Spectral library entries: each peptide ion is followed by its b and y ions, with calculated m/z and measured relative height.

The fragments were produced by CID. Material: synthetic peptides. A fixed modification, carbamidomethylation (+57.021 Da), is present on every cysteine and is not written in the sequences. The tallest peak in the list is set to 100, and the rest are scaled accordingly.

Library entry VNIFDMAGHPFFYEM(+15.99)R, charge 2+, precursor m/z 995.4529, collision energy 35
322.154 8 y2
327.203 2 b3
451.197 5 y3
474.271 3 b4
493.232 1 b9²⁺
541.758 1 b10²⁺
571.758 6 y8²⁺
589.298 8 b5
600.269 1 y9²⁺
614.260 13 y4
615.292 10 b11²⁺
635.787 1 y10²⁺
701.308 19 y11²⁺
720.339 9 b6
758.821 7 y12²⁺
761.329 16 y5
770.358 1 b13²⁺
791.376 13 b7
832.355 31 y13²⁺
834.879 1 b14²⁺
848.397 14 b8
888.897 18 y14²⁺
908.397 8 y6
945.919 12 y15²⁺
985.456 83 b9
1005.450 100 y7
1082.509 5 b10
1142.509 33 y8
1199.530 54 y9
1229.577 13 b11
1270.567 23 y10
1376.646 20 b12
1401.608 20 y11
1516.635 8 y12
1539.709 7 b13
1663.703 3 y13
1668.752 15 b14
1815.787 3 b15

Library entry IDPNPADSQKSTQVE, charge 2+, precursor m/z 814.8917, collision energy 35
229.118 1 b2
247.129 1 y2
326.171 1 b3
375.187 1 y3
410.214 1 y7²⁺
440.214 3 b4
453.730 1 y8²⁺
476.235 1 y4
511.243 1 y9²⁺
537.267 1 b5
563.267 1 y5
595.288 4 y11²⁺
608.304 3 b6
627.802 6 b12²⁺
652.310 1 y12²⁺
691.362 9 y6
691.831 9 b13²⁺
700.836 100 y13²⁺
723.331 10 b7
741.365 18 b14²⁺
758.350 4 y14²⁺
819.421 1 y7
906.453 10 y8
938.421 3 b9
1021.480 4 y9
1066.516 2 b10
1092.517 1 y10
1153.548 1 b11
1189.570 19 y11
1254.596 3 b12
1303.612 1 y12
1382.655 1 b13
1400.665 1 y13
1481.723 1 b14
1515.692 1 y14

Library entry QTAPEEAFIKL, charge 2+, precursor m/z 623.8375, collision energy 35
230.114 12 b2
260.197 50 y2
301.151 7 b3
373.281 11 y3
398.203 1 b4
425.239 1 y7²⁺
473.766 100 y8²⁺
509.284 16 y9²⁺
520.349 31 y4
527.246 1 b5
558.290 15 b10²⁺
559.808 2 y10²⁺
591.386 15 y5
656.289 2 b6
720.429 8 y6
727.326 3 b7
849.472 4 y7
874.394 3 b8
946.524 46 y8
987.478 21 b9
1017.562 21 y9
1115.573 1 b10
1118.609 1 y10

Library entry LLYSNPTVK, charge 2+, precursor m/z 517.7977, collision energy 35
147.113 1 y1
227.175 30 b2
246.181 1 y2
323.182 1 y6²⁺
347.229 1 y3
390.239 5 b3
404.714 11 y7²⁺
444.282 7 y4
461.256 3 y8²⁺
477.271 2 b4
558.325 5 y5
591.314 3 b5
645.357 19 y6
688.366 1 b6
789.414 1 b7
808.420 100 y7
888.483 2 b8
921.504 3 y8

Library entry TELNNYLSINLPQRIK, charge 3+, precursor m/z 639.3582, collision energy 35
231.098 24 b2
260.197 1 y2
321.208 2 y5²⁺
344.182 5 b3
377.750 1 y6²⁺
416.298 1 y3
434.772 2 y7²⁺
458.225 2 b4
491.314 2 y8²⁺
534.830 10 y9²⁺
544.357 1 y4
572.267 2 b5
591.372 21 y10²⁺
641.409 1 y5
672.904 10 y11²⁺
729.925 27 y12²⁺
735.331 2 b6
754.493 1 y6
786.946 100 y13²⁺
828.939 1 b14²⁺
848.415 1 b7
868.536 1 y7
885.481 2 b15²⁺
908.010 10 y15²⁺
935.447 1 b8
981.620 1 y8
1048.531 1 b9
1068.652 2 y9
1162.574 1 b10
1181.736 1 y10
1275.658 1 b11
1458.843 1 y12
1500.769 1 b13

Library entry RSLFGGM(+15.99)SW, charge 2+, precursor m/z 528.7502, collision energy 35
205.097 41 y1
244.140 4 b2
281.161 1 b5²⁺
292.129 63 y2
309.672 1 b6²⁺
357.224 36 b3
383.189 4 b7²⁺
426.705 14 b8²⁺
439.165 7 y3
504.293 62 b4
553.208 33 y5
561.314 15 b5
618.336 13 b6
700.276 30 y6
765.371 86 b7
813.360 4 y7
852.403 100 b8
900.392 1 y8

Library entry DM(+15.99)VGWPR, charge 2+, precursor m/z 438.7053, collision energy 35
175.119 4 y1
258.140 1 y4²⁺
263.070 65 b2
272.172 86 y2
307.674 1 y5²⁺
362.138 45 b3
381.192 8 y6²⁺
419.159 14 b4
458.251 21 y3
515.273 100 y4
605.239 45 b5
614.341 88 y5
702.292 3 b6
761.376 1 y6